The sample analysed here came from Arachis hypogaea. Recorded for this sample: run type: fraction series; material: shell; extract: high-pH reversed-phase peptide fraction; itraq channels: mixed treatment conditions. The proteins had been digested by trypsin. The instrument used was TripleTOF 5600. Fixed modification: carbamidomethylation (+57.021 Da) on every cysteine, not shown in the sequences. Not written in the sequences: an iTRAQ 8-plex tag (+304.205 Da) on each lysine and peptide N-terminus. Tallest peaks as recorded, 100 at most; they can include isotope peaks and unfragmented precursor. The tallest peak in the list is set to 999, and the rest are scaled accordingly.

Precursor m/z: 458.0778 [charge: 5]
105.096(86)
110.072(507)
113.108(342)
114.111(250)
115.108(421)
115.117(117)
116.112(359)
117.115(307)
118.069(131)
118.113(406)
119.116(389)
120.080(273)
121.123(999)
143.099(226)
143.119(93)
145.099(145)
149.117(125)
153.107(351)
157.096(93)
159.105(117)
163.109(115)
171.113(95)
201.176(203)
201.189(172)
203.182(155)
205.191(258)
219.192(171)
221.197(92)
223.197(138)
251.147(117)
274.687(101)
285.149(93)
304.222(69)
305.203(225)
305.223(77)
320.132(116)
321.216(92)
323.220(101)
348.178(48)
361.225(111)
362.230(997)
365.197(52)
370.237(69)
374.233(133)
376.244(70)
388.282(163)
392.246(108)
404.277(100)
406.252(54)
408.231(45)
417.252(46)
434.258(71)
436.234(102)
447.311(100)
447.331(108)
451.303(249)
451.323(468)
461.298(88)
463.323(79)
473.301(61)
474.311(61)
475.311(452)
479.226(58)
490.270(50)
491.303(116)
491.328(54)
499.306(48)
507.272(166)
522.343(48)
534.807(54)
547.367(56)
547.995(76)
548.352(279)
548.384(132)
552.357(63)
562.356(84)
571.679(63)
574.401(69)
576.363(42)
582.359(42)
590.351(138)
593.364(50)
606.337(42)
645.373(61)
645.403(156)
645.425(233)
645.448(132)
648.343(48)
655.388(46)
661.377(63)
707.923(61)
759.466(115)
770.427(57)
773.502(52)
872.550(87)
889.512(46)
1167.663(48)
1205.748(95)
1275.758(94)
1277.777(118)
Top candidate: GIVANLHAEKPPK [99%]
PTMs: only the fixed ones
Theoretical neutral mass: 2285.3988 Da
Explained intensity: 47%
Backbone bonds with an ion: 10 of 12
Source protein: adenylate kinase (Ahy_A01g002415, A0A445ER63)
Organism: Arachis hypogaea
Residues whose order the peaks leave open: A8-K10
Assigned peaks: imm H at 110.072 | reporter at 113.108 | reporter at 114.111 | reporter at 115.108 | reporter at 115.117 | reporter at 116.112 | reporter at 117.115 | reporter at 118.113 | reporter at 119.116 | reporter at 121.123 | y2²⁺ at 274.687 | y3²⁺ at 323.220 | b1 at 362.230 | a2 at 447.331 | y1 at 451.323 | b2 at 475.311 | b10³⁺ at 547.995 | y10³⁺ at 571.679 | b4 at 645.425 | y7²⁺ at 707.923 | b5 at 759.466 | b6 at 872.550 | y6 at 1277.777